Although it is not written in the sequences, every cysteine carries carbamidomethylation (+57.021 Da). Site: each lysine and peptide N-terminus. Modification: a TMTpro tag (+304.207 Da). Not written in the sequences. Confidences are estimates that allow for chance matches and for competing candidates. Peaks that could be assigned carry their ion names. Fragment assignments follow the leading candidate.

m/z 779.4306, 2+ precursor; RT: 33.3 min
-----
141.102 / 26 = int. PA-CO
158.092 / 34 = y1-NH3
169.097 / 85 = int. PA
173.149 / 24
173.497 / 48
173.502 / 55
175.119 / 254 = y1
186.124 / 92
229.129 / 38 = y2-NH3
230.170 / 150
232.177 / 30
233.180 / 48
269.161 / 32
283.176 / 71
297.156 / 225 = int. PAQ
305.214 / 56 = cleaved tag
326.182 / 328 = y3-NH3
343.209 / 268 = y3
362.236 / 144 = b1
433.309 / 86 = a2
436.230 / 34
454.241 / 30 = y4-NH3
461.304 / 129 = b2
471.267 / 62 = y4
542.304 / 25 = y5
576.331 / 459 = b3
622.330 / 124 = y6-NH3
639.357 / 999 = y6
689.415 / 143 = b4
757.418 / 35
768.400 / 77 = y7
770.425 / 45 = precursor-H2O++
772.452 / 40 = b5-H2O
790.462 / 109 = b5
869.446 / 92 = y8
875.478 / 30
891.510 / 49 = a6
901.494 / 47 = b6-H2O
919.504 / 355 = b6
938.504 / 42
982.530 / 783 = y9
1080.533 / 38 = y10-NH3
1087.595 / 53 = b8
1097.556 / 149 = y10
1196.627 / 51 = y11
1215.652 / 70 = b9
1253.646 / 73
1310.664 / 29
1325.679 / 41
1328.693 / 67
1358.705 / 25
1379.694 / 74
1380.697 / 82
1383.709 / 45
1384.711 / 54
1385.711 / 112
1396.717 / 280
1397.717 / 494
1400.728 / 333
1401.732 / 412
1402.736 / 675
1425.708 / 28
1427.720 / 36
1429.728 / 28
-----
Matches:
  GVDLTEPAQPAR 99%
Elemental formula: C61[13C]7H113N17[15N]2O22; Share of listed intensity explained: 60%; Backbone bonds with an ion: 10 of 11; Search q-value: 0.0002; Protein match: Ras-related protein Rab-5A (Rab5a, M0RC99); Species: Rattus norvegicus; Neutral mass: 1556.847 Da; Residues whose order the peaks leave open: P10-A11

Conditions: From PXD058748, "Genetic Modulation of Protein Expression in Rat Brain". The sample material stems from Rattus norvegicus. Conditions of this sample: material: whole brain. Digestion was done with trypsin. Spectra were recorded on Orbitrap Fusion using HCD fragmentation.